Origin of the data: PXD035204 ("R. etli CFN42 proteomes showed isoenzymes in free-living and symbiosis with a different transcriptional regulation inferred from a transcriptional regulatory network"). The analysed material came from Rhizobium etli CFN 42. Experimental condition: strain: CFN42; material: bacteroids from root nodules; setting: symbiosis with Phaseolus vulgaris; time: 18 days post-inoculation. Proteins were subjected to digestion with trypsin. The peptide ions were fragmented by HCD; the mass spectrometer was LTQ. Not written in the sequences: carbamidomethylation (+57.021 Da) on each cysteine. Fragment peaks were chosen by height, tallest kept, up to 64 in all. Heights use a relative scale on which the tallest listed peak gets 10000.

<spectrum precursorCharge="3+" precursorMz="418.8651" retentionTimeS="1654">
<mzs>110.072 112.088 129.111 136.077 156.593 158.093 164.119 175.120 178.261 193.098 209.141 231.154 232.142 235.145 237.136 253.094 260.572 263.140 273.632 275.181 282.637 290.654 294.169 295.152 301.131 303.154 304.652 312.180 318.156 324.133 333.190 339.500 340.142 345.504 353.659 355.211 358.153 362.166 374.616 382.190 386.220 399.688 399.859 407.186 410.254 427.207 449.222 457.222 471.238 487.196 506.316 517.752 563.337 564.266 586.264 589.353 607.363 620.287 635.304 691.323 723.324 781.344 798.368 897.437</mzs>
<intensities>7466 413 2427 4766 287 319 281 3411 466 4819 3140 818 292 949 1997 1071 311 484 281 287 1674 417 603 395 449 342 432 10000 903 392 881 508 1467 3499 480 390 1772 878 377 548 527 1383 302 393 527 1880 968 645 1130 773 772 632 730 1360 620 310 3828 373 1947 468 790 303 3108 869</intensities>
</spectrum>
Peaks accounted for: 110.07: imm(H), 112.09: imm(R-NH3), 136.08: imm(Y), 156.59: y2++, 158.09: y1-NH3, 175.12: y1, 193.10: a2, 209.14: internal HV-CO, 235.15: internal VY-CO, 237.14: internal HV, 253.09: internal HD, 263.14: internal VY, 273.63: y4-H2O++, 282.64: y4++, 294.17: y2-H2O, 295.15: y2-NH3, 301.13: internal YH, 312.18: y2, 318.16: y5++, 324.13: internal AHD, 340.14: b3-H2O, 345.50: y8+++, 358.15: b3, 399.69: y6++, 399.86: y9+++, 427.21: y3, 449.22: y7++, 457.22: b4, 471.24: internal HVYA, 487.20: internal YAHD, 517.75: y8++, 564.27: y4, 620.29: b5, 635.30: y5, 691.32: b6, 781.34: y6-NH3, 798.37: y6, 897.44: y7
Possible identities:
- GYHVYAHDHR (confidence 99%)
Elemental formula: C56H75N19O15 | Calculated mass: 1253.5690 Da | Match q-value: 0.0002 | Source protein: Lysophospholipase protein (RHE_CH02875, Q2K693) | Taxon: Rhizobium etli | Observed mass: 1253.573 Da | Order taken from the database: none